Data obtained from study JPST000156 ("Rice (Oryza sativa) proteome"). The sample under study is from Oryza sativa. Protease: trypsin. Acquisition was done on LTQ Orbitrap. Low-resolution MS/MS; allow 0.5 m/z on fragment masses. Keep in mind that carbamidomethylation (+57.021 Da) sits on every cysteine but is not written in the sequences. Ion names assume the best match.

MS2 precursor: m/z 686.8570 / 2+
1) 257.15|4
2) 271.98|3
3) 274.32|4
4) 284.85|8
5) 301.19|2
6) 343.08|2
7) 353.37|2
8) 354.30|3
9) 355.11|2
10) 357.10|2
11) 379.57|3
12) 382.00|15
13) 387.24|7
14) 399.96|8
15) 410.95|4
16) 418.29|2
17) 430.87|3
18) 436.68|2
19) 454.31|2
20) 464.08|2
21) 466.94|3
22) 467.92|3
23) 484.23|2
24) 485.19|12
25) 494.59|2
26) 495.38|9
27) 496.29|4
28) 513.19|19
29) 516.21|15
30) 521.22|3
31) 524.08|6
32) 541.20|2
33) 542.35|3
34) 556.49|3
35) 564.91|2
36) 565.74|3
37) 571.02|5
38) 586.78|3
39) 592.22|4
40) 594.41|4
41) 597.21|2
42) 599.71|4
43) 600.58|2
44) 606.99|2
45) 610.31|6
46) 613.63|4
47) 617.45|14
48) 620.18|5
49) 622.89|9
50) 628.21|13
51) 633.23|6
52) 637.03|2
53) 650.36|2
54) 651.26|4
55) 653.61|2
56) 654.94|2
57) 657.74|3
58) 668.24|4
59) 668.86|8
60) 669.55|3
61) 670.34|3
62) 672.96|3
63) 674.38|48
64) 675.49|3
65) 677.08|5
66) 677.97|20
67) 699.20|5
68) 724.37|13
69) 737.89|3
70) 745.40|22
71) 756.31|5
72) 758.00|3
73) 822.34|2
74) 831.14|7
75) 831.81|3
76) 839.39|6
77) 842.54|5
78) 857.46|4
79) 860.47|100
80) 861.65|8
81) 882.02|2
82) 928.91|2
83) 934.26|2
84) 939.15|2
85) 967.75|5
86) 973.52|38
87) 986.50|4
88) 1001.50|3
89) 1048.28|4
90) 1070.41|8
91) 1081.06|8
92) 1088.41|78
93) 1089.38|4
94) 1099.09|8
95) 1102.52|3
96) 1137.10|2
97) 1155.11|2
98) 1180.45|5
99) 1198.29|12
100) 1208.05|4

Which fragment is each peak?
387.24 y3+ +LVR | 516.21 y4+ +E | 617.45 y5+ +T | 674.38 y6+ +G | 745.40 y7+ +A | 860.47 y8+ +D | 973.52 y9+ +I | 1088.41 y10+ +D | 622.89 y12++ +GV | 284.85 b4+ | 399.96 b5+ +D | 513.19 b6+ +I | 628.21 b7+ +D | 699.20 b8+ +A | 756.31 b9+ +G | 857.46 b10+ +T | 986.50 b11+ +E | 1198.29 b13+ +LV | 1070.41 y10-H2O+ | 382.00 b5-H2O+ | 495.38 b6-H2O+ | 839.39 b10-H2O+ | 1180.45 b13-H2O+ | 485.19 a6+ | 677.97 p-H2O++ | 496.29 b6-H2O+ 13C | 675.49 y6+ 13C | 861.65 y8+ 13C | 1089.38 y10+ 13C

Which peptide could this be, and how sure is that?
* GAGVDIDAGTELVR [very strong]